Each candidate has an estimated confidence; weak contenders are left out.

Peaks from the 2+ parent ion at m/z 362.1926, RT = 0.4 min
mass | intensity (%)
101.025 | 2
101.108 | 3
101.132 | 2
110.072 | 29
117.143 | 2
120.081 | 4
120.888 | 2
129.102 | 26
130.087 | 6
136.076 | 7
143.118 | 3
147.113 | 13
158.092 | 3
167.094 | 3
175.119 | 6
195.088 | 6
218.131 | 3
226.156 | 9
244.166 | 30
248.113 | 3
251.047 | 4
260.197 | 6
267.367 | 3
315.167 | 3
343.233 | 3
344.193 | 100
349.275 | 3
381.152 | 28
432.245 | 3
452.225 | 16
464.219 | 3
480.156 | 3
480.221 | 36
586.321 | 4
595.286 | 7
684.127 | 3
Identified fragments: y1 = 147.113, y2 = 244.166, y3 = 343.233, y6 = 586.321, b2 = 195.088, b4 = 381.152, b5 = 480.221, y1-H2O = 129.102, y1-NH3 = 130.087, y2-H2O = 226.156, b3-H2O = 248.113, a2 = 167.094, a5 = 452.225, immonium K = 101.108, immonium H = 110.072
Suggested sequence: HGADVPK, 0.99
Modifications: none | Elemental formula: C31H50N10O10 | Calculated monoisotopic mass: 722.3711 Da | Precursor error: -0.7 ppm | Intensity explained: 55% | Bond coverage: 5 of 6 | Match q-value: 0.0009 | Residues the ladder does not order: A3-D4

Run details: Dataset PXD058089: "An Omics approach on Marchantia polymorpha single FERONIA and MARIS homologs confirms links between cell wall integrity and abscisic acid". Species: Marchantia polymorpha. The sample: run type: fraction series; material: thallus with rhizoids; pooled conditions: Tak-1, Tak-2, Mpfer-1, Mpmri-1; extract: strong cation exchange fractionation; fraction: SCX fraction 8. Proteolytic enzyme: trypsin. Note that the data were acquired on Q Exactive Plus with HCD fragmentation.